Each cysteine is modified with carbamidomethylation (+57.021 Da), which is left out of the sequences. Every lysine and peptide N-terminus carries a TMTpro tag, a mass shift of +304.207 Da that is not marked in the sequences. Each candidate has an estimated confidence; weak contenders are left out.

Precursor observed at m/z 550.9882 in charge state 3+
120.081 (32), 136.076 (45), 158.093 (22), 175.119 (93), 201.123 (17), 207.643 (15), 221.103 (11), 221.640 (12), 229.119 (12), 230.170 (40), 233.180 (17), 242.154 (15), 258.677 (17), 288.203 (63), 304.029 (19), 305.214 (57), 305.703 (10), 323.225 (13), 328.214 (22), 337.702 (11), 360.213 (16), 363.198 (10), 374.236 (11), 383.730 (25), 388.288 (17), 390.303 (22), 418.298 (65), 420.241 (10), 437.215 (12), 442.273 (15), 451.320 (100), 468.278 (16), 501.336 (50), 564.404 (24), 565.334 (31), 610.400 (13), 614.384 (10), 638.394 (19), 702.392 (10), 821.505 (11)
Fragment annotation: 451.32 = y1+; 564.40 = y2+; 821.51 = y4+; 418.30 = b1+; 565.33 = b2+; 702.39 = b3+; 501.34 = b2-CH4SO+; 638.39 = b3-CH4SO+; 390.30 = a1+; 305.21 = cleaved tag
Potential peptides:
* LM(ox)HQEQLK | very strong, 99%
Calculated mass: 1649.9420 Da; Mass error: +0.5 ppm; Matched intensity: 38%; From protein: 3-hydroxyanthranilate 3,4-dioxygenase (Haao, A0ABK0LQ17); Protein positions: 26-33; Neutral mass: 1649.943 Da; Stretches of unproven order: E5-Q6

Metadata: Taxonomy: Rattus norvegicus. The proteins were cleaved with trypsin. The spectra come from Q Exactive HF, and fragmentation was by HCD.